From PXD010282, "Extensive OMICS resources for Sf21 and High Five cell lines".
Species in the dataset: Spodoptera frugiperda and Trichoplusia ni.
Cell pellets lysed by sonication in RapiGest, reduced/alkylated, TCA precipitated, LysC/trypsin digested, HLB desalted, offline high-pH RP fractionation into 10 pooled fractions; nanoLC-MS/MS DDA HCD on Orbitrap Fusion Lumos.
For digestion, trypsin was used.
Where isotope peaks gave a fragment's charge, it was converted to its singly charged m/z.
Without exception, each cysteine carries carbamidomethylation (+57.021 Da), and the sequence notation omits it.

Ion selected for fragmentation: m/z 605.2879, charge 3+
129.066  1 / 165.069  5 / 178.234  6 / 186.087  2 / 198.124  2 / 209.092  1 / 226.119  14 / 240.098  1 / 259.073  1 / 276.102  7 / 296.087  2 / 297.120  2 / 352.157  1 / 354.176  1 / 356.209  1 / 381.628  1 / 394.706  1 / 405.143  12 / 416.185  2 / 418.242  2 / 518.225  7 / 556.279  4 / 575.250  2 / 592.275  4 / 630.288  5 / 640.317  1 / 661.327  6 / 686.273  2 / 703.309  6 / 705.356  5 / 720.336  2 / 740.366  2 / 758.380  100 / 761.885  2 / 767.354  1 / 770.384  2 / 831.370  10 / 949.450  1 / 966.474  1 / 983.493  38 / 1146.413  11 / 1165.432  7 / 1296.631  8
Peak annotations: 418.24: y3+ +RDK | 661.33: y6+ +GAD | 758.38: y7+ +P | 983.49: y9+ +PQ | 556.28: y10++ +Q | 1296.63: y12+ +GQ | 705.36: y13++ +L | 276.10: b2+ +M[+15.9949]Q | 405.14: b3+ +E | 518.23: b4+ +L | 575.25: b5+ +G | 703.31: b6+ +Q | 831.37: b7+ +Q | 740.37: y7-H2O+ | 966.47: y9-NH3+ | 259.07: b2-NH3+ | 129.07: internal GA | 186.09: internal GQ | 198.12: internal QP-CO | 226.12: internal QP | 354.18: internal QQP
Interpretation: M[+15.9949]QELGQQPQPGADRDK [99%]
Mods: oxidation on M1 | Formula: C73H120N24O28S | Explained intensity: 79% | Bonds covered: 9 of 15 | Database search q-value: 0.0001 | Observed mass: 1812.842 Da